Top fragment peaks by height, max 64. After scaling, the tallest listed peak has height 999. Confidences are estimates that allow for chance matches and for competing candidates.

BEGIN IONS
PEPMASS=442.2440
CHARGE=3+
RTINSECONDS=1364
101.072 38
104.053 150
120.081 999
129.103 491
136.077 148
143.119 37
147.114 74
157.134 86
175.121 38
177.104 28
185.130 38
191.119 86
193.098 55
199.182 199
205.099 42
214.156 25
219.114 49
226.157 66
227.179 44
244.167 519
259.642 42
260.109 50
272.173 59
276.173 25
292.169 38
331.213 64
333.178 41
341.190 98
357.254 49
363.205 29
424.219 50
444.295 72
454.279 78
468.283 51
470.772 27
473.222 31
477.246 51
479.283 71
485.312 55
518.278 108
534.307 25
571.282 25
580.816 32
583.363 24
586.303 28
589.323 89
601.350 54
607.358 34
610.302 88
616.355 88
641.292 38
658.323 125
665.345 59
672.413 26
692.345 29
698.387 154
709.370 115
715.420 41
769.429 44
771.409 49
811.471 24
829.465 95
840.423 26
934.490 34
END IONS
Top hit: FGYKNVMQIPK
Match confidence: firm
Modifications: none
Calculated monoisotopic mass: 1323.7009 Da
Matched intensity: 65%
Bond coverage: 10 of 10
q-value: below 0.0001
From protein: Large ribosomal subunit protein uL5 (rplE, A0A8S0VVW0)
Protein positions: 20-30
Protein's organism: Acididesulfobacillus acetoxydans
Precursor neutral mass: 1323.710 Da
Stretches of unproven order: none
Peaks accounted for: 120.081 Imm-F, 244.167 y(2), 129.103 y(1)-H2O, 698.387 y(6)-NH3, 104.053 Imm-M, 136.077 Imm-Y, 709.370 b(6), 829.465 y(7), 589.323 y(10)^2, 610.302 b(5), 616.355 y(5), 147.114 y(1), 479.283 y(8)^2, 226.157 y(2)-H2O, 485.312 y(4), 468.283 y(4)-NH3, 260.109 internal MQ, 357.254 y(3), 205.099 b(2), 715.420 y(6), 101.072 Imm-Q, 292.169 internal YK, 580.816 y(10)-NH3^2, 473.222 internal NVMQ, 692.345 b(6)-NH3, 177.104 a(2), 470.772 y(8)-NH3^2, 840.423 b(7)

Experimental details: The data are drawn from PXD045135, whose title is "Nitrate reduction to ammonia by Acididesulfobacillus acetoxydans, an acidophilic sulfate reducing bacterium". This one is from Acididesulfobacillus acetoxydans. Cleavage enzyme: trypsin. MS2 spectra: HCD, acquired on Orbitrap Exploris 480.